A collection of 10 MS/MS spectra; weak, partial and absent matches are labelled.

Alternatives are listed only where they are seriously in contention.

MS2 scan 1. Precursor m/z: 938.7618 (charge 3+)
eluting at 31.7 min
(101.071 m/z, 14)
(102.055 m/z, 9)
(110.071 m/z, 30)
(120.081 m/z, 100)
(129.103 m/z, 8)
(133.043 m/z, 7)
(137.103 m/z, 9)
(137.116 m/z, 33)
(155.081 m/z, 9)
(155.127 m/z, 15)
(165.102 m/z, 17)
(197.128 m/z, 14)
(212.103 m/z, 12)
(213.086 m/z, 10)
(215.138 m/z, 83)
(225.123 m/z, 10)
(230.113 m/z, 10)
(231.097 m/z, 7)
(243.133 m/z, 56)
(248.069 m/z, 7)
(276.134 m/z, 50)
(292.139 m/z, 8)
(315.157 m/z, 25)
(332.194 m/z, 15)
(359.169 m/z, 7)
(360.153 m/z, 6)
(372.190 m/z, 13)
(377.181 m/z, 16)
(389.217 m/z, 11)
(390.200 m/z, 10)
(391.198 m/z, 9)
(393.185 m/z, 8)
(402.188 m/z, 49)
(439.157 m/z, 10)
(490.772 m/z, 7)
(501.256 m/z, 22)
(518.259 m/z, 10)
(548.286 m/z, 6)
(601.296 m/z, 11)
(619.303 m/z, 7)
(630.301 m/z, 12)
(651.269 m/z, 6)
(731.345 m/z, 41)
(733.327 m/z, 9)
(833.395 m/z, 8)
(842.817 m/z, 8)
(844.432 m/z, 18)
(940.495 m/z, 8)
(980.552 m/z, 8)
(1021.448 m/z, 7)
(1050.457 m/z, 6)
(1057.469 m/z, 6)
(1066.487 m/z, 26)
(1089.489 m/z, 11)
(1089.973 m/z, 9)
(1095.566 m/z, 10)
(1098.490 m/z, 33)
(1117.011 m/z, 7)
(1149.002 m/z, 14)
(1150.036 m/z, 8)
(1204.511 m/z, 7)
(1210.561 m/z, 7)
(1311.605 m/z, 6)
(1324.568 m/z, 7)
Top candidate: ELFQTPGHTEESM[Oxidation]TDDK[Label:13C(6)15N(2)]ITEVSC[Carbamidomethyl]K[Label:13C(6)15N(2)] (prob. 0.95)
Error: -2.5 ppm; Explained intensity: 83%; Taxon: Homo sapiens; Order not shown by the fragments: E1-L2, P6-G7, H8-D15
Fragment ions:
- 120.08: F immonium
- 215.14: a2
- 243.13: b2
- 276.13: internal FQ
- 402.19: y3
- 731.35: y6
- 1098.49: y19 2+
- 137.12: y1-H2O
- 110.07: H immonium
- 1066.49: y19-CH4SO 2+
- 315.16: y2
- 501.26: y4
- 844.43: y7
- 377.18: internal FQT
- 155.13: y1
- 101.07: Q immonium
- 1149.00: y20 2+
- 372.19: b3-H2O
- 212.10: internal QT-H2O
- 630.30: y5
- 601.30: b5-H2O
- 389.22: internal LFQ
- 1089.49: y19-H2O 2+
- 225.12: b2-H2O
- 230.11: internal QT
- 390.20: b3
- 213.09: internal TE-H2O
- 518.26: b4
- 1095.57: y9
- 1089.97: y19-NH3 2+
- 102.06: a1
- 155.08: internal PG
- 292.14: internal PGH
- 393.19: internal TPGH
- 359.17: internal FQT-H2O
- 1117.01: y20-CH4SO 2+
- 248.07: internal SC[Carbamidomethyl]
- 1021.45: y17 2+
- 231.10: internal TE
- 619.30: b5
- 490.77: y8 2+
- 133.04: C(cam) immonium
- 548.29: y9 2+
- 651.27: internal PGHTEE

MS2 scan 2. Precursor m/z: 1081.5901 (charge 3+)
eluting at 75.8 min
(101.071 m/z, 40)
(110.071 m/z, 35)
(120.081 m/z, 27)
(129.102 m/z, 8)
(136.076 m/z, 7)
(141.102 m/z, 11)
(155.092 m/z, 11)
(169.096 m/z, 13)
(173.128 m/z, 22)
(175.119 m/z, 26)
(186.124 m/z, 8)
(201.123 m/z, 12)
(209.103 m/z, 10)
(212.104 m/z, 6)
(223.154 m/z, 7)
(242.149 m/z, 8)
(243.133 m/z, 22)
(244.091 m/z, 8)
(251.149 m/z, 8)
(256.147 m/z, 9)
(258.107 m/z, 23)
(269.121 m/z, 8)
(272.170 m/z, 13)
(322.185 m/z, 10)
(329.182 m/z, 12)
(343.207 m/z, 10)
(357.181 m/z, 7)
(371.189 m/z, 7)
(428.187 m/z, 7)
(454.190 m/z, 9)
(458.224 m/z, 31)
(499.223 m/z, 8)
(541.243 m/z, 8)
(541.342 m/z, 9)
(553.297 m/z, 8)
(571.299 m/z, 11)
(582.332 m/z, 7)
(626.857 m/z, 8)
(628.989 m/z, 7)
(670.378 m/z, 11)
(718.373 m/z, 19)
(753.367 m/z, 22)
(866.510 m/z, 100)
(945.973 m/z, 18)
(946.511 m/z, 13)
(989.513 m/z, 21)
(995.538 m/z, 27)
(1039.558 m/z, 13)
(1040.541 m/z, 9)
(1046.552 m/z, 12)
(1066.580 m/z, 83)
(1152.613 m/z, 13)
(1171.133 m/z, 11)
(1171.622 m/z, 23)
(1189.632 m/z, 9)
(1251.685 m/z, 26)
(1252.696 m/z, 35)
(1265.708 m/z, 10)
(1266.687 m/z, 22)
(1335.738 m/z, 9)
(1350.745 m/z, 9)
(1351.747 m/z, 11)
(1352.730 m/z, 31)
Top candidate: SLQELFLAHILSPWGAEVK[Carbamidomethyl]AEPVEVVAPR (prob. 0.70)
Fragment ions:
- 866.51: y8
- 1066.58: y10
- 101.07: Q immonium
- 1252.70: y11 isotope
- 110.07: H immonium
- 458.22: b4
- 1352.73: b12
- 120.08: F immonium
- 995.54: y9
- 175.12: y1
- 1251.69: y11
- 258.11: internal QE
- 173.13: a2
- 243.13: internal EL
- 989.51: y18 2+
- 718.37: b6
- 169.10: internal AP
- 272.17: y2
- 1152.61: b10
- 1039.56: b9
- 329.18: b3
- 201.12: b2
- 141.10: internal AP-CO
- 1171.13: y21 2+
- 1351.75: y12 isotope
- 670.38: y6
- 571.30: b5
- 343.21: y3
- 322.19: internal LAH
- 1265.71: b11
- 209.10: internal AH
- 1335.74: b12-NH3
- 541.34: y5
- 1350.75: y12
- 553.30: b5-H2O
- 251.15: internal HI
- 242.15: internal LQ
- 371.19: internal LQE
- 223.15: internal HI-CO

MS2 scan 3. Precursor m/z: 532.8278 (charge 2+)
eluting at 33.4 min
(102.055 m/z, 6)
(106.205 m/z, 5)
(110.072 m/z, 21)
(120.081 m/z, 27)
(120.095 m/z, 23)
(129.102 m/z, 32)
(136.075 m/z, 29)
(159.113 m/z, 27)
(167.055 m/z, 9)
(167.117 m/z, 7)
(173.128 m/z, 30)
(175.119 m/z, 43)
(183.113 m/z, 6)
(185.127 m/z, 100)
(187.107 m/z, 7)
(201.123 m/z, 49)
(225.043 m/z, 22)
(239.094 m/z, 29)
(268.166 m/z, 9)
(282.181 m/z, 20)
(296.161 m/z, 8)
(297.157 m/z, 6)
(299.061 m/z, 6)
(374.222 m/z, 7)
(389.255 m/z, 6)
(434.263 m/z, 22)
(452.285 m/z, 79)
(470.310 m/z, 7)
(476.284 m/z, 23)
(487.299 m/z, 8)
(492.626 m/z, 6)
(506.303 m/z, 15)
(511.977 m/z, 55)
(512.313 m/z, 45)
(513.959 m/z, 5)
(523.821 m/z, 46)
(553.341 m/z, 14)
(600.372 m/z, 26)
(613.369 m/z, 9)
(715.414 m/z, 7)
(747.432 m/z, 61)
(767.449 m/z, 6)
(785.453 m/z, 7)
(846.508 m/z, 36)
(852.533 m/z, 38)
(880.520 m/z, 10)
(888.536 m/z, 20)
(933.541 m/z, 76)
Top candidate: ISVFR[Label:13C(6)15N(4)]PGLR[Label:13C(6)15N(4)] (prob. 0.99)
Error: +0.5 ppm; Explained intensity: 43%; Taxon: Homo sapiens; Order not shown by the fragments: V3-R5, P6-G7
Fragment ions:
- 185.13: y1
- 452.29: y4
- 201.12: b2
- 523.82: p-H2O 2+
- 852.53: a8
- 173.13: a2
- 120.08: F immonium
- 159.11: internal SV-CO
- 476.28: y8 2+
- 282.18: b3-H2O
- 880.52: b8
- 268.17: internal PGL
- 613.37: b5
- 187.11: internal SV
- 167.12: y1-H2O
- 183.11: b2-H2O
- 767.45: b7

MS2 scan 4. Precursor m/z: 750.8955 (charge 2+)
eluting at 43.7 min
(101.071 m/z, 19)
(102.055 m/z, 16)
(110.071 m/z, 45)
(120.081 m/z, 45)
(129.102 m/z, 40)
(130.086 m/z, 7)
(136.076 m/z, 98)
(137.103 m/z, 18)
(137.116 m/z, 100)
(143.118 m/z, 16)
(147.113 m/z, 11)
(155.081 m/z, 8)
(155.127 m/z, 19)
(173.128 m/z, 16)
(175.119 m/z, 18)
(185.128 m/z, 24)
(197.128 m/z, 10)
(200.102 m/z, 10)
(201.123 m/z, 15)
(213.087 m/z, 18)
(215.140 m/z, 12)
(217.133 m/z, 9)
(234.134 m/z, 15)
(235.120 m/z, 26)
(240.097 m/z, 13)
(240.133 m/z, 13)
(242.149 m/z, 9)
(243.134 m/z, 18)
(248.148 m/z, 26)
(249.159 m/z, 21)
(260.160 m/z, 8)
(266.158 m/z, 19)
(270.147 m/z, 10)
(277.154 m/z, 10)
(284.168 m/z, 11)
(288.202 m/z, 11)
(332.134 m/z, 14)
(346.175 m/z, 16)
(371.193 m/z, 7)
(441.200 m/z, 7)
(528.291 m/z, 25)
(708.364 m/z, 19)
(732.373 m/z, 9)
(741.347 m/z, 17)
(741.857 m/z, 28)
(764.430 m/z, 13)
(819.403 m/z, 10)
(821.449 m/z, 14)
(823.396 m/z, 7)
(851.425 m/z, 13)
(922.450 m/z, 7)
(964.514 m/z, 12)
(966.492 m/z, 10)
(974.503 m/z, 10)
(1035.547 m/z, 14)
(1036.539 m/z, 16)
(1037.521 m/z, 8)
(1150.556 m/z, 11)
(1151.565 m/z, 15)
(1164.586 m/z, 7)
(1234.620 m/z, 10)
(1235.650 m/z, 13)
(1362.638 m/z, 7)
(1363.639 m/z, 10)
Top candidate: K[Label:13C(6)15N(2)]NVGQFSGFPFEK[Label:13C(6)15N(2)] (prob. 0.90)
Error: +1.4 ppm; Explained intensity: 28%; Taxon: Homo sapiens; Order not shown by the fragments: K1-V3, G4-Q5, G8-F9, P10-F11
Fragment ions:
- 137.12: y1-H2O
- 120.08: F immonium
- 528.29: y4
- 101.07: Q immonium
- 266.16: y2-H2O
- 155.13: y1
- 102.06: E immonium
- 234.13: b2-NH3
- 1151.57: y10
- 284.17: y2
- 966.49: y8
- 819.40: y7
- 732.37: y6

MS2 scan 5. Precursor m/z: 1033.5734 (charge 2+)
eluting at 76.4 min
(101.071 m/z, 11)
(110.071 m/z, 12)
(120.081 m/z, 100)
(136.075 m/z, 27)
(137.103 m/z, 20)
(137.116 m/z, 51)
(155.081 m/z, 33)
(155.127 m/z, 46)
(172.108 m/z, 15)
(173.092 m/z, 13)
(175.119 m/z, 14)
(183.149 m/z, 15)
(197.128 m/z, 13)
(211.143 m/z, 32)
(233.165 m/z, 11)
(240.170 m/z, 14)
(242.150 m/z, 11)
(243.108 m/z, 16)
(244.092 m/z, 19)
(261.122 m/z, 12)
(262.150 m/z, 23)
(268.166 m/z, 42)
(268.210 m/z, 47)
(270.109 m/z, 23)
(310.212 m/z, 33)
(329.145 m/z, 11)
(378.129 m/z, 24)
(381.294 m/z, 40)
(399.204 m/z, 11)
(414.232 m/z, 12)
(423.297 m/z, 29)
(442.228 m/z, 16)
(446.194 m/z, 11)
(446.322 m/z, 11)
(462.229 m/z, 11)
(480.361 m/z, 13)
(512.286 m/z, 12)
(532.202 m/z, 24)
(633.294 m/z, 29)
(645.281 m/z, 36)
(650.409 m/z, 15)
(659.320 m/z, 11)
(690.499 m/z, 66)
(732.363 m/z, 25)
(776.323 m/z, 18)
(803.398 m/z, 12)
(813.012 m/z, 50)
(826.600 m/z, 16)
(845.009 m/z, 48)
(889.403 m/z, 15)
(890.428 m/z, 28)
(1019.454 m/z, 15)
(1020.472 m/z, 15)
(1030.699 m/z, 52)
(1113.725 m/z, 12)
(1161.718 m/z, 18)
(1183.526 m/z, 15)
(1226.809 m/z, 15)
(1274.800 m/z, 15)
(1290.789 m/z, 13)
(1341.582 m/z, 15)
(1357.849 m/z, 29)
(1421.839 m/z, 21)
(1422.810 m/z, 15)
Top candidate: FDDPGLMLM[Oxidation]GFK[Label:13C(6)15N(2)]PLVLLK[Label:13C(6)15N(2)] (prob. 0.65) / FDDPGLM[Oxidation]LMGFK[Label:13C(6)15N(2)]PLVLLK[Label:13C(6)15N(2)] (prob. 0.35)
Too few site-determining ions to place the modification firmly.
Taxon: Homo sapiens
Fragment ions, assuming the first:
- 120.08: F immonium
- 690.50: y6
- 1030.70: y9
- 137.12: y1-H2O
- 813.01: y15-CH4SO 2+
- 845.01: y15 2+
- 268.21: y2
- 155.13: y1
- 268.17: internal PGL
- 381.29: y3
- 645.28: b6
- 310.21: internal PLV
- 423.30: internal PLVL
- 1357.85: y12-CH4SO
- 378.13: b3
- 532.20: b5
- 270.11: internal DPG
- 1421.84: y12
- 776.32: b7
- 826.60: y7
- 1226.81: y11-CH4SO
- 889.40: b8
- 480.36: y4
- 1113.73: y10-CH4SO
- 512.29: internal PGLML
- 399.20: internal PGLM
- 659.32: internal PGLMLM[Oxidation]
- 446.32: internal K[Label:13C(6)15N(2)]PLV

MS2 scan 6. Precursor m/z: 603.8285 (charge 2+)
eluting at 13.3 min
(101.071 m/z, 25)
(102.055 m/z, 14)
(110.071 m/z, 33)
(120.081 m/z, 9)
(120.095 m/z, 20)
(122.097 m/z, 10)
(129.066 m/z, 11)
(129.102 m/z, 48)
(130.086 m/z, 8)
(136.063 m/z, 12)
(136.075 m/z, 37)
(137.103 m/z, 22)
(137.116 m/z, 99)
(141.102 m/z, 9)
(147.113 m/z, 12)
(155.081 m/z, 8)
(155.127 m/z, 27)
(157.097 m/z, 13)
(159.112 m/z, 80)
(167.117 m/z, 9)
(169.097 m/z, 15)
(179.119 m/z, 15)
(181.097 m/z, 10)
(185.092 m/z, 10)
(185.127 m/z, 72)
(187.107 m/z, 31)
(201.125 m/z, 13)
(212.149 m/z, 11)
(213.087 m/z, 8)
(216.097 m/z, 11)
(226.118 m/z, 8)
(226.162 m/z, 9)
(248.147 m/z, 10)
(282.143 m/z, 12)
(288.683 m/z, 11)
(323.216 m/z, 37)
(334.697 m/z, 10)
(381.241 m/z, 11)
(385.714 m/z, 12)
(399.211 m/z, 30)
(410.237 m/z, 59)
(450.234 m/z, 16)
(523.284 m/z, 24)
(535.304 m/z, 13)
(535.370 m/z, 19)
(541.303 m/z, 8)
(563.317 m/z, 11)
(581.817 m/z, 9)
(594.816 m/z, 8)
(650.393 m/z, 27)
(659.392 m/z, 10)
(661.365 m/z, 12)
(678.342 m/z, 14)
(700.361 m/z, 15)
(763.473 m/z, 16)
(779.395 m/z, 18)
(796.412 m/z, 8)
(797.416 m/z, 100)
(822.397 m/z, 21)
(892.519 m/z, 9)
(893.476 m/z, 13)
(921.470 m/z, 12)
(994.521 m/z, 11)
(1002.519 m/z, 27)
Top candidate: SVGR[Label:13C(6)15N(4)]PPGPYTR[Label:13C(6)15N(4)] (prob. 0.99)
Error: +0.4 ppm; Explained intensity: 36%; Taxon: Homo sapiens; Order not shown by the fragments: S1-V2, G3-R4, P6-G7, P8-T10
Fragment ions:
- 797.42: y7
- 159.11: a2
- 185.13: y1
- 410.24: b4
- 136.08: Y immonium
- 187.11: b2
- 399.21: y7 2+
- 169.10: b2-H2O
- 700.36: y6
- 661.37: b7
- 167.12: y1-H2O
- 594.82: p-H2O 2+
- 226.12: b3-H2O

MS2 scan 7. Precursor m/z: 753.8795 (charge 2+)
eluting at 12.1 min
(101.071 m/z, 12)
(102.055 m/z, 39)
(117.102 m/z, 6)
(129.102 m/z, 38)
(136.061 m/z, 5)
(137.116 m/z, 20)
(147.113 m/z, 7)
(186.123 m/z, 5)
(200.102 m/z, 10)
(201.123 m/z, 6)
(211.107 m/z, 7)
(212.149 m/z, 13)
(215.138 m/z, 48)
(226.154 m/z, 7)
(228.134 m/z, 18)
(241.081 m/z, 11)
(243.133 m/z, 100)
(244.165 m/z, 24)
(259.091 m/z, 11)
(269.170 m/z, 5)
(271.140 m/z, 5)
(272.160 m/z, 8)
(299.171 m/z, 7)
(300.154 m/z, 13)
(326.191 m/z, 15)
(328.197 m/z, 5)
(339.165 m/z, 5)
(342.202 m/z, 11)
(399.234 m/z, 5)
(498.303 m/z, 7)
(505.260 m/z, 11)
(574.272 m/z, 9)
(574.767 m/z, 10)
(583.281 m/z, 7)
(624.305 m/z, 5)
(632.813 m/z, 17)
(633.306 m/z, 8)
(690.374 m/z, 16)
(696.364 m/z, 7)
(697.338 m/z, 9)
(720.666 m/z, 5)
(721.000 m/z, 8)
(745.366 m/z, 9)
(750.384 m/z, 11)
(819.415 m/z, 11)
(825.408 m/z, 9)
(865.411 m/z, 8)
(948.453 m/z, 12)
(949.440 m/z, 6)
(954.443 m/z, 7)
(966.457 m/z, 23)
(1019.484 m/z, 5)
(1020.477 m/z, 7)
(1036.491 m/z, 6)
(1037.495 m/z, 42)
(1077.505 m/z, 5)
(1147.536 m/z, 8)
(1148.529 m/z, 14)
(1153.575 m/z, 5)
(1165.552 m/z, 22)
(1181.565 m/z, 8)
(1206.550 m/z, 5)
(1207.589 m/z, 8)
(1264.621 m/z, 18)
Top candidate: none found

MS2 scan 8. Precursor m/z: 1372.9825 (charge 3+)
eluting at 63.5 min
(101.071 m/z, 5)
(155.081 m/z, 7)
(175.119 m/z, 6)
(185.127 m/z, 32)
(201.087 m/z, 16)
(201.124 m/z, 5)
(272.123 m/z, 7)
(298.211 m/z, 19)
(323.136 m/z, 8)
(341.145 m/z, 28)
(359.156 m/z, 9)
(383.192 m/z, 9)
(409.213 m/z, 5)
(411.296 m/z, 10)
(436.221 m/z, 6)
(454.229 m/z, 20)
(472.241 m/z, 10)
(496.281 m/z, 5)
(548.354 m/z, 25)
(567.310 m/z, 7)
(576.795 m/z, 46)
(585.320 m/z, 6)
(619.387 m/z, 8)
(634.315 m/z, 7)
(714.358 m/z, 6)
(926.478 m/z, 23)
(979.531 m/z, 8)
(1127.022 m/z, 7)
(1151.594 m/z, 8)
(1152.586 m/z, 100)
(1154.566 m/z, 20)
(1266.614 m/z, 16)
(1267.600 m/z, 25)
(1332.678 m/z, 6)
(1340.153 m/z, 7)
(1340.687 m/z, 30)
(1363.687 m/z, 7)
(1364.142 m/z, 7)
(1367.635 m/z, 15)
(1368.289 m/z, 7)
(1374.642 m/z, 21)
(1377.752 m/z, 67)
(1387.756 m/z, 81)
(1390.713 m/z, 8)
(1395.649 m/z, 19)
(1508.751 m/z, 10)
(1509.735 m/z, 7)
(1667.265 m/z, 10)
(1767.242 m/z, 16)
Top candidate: EAASLLEAGEER[Label:13C(6)15N(4)]PGEQSQGTQSQGSALQDPEC[Carbamidomethyl]FAHLLR[Label:13C(6)15N(4)] (prob. 0.90)
Error: -2.4 ppm; Explained intensity: 58%; Taxon: Homo sapiens; Order not shown by the fragments: E1-A2, A8-R12, G14-A26, P30-E31, C32-F33
Fragment ions:
- 1152.59: y9
- 576.80: y9 2+
- 185.13: y1
- 341.15: b4-H2O
- 548.35: y4
- 1267.60: y10
- 926.48: y7
- 454.23: b5-H2O
- 1395.65: y11
- 298.21: y2
- 201.09: b2
- 1266.61: b12
- 411.30: y3
- 472.24: b5
- 1667.27: b32-H2O 2+
- 1508.75: y12
- 359.16: b4
- 619.39: y5
- 272.12: b3
- 1363.69: b13
- 155.08: internal PG
- 634.32: y10 2+
- 567.31: b6-H2O
- 714.36: b7
- 585.32: b6
- 101.07: Q immonium
- 201.12: internal SL

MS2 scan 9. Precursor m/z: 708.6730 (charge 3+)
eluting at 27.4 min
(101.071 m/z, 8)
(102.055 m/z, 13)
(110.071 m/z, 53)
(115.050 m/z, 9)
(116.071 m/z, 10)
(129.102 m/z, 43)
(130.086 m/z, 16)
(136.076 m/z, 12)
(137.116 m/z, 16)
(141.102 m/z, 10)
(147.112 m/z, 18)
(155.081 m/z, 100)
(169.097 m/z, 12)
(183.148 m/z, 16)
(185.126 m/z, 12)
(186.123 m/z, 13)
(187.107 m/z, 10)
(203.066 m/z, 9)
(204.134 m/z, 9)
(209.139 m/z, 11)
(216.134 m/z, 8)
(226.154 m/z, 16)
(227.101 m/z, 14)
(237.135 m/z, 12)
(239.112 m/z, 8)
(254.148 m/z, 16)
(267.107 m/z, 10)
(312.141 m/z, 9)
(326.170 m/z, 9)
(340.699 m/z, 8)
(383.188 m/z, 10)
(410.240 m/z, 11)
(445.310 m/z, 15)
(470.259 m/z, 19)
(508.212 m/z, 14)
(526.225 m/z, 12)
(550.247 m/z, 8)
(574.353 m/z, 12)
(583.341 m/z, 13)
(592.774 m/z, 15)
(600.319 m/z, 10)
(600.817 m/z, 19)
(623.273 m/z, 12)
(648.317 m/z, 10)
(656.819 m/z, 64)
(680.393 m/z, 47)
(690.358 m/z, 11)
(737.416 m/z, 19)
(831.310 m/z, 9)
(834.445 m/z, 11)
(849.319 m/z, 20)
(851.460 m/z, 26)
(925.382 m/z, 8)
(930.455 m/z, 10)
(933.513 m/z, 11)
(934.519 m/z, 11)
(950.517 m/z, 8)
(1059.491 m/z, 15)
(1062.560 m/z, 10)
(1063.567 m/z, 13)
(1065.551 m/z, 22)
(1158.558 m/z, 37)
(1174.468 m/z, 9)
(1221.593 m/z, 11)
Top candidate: GGSDDSSKDPIDVNYEK[Carbamidomethyl]LK (prob. 0.70)
Fragment ions:
- 129.10: y1-H2O
- 851.46: y6
- 1065.55: y8
- 849.32: b9
- 737.42: y5
- 147.11: y1
- 130.09: y1-NH3
- 445.31: y3
- 102.06: E immonium
- 574.35: y4
- 136.08: Y immonium
- 831.31: b9-H2O
- 326.17: internal DPI
- 115.05: b2
- 950.52: y7

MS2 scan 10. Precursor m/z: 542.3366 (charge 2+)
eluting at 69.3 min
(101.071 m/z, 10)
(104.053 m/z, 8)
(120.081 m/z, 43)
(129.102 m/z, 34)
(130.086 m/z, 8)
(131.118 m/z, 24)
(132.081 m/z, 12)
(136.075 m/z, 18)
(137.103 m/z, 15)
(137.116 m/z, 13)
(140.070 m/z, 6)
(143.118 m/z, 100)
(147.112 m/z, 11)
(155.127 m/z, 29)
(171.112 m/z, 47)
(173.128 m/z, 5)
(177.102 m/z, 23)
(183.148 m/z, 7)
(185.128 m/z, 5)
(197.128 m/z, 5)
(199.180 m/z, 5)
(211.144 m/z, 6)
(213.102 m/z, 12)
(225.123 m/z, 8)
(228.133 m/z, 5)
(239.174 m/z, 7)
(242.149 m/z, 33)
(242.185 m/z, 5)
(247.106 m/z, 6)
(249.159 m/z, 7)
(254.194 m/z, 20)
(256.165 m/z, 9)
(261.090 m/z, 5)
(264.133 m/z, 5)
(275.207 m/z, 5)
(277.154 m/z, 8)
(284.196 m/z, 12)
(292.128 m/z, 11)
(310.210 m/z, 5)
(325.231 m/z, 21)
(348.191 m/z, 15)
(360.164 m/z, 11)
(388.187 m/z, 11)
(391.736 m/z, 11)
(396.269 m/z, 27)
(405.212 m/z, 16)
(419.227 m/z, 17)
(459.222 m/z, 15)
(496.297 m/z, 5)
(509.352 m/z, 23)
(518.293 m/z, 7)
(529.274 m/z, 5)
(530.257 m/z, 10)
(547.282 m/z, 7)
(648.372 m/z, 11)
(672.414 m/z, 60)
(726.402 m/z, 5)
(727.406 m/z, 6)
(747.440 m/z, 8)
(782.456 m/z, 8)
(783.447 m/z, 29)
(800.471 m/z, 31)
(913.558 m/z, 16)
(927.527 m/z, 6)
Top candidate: GLLQYLAAVK[Label:13C(6)15N(2)] (prob. 0.99)
Error: +0.7 ppm; Explained intensity: 60%; Taxon: Homo sapiens; Order not shown by the fragments: G1-L2
Fragment ions:
- 143.12: a2
- 672.41: y6
- 171.11: b2
- 242.15: internal LQ
- 800.47: y7
- 783.45: y7-NH3
- 155.13: y1
- 396.27: y4
- 509.35: y5
- 325.23: y3
- 254.19: y2
- 136.08: Y immonium
- 419.23: internal YLAA
- 913.56: y8
- 405.21: internal LQY
- 348.19: internal YLA
- 137.12: y1-H2O
- 284.20: b3
- 292.13: internal QY
- 101.07: Q immonium
- 256.17: internal LAA
- 277.15: internal YL
- 518.29: internal LLQY
- 249.16: internal YL-CO
- 264.13: internal QY-CO
- 185.13: internal LA

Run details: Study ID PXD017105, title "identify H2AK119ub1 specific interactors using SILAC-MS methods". The analysed material came from Homo sapiens. Protease used: trypsin. Tandem mass spectra were obtained on Q Exactive by means of HCD fragmentation.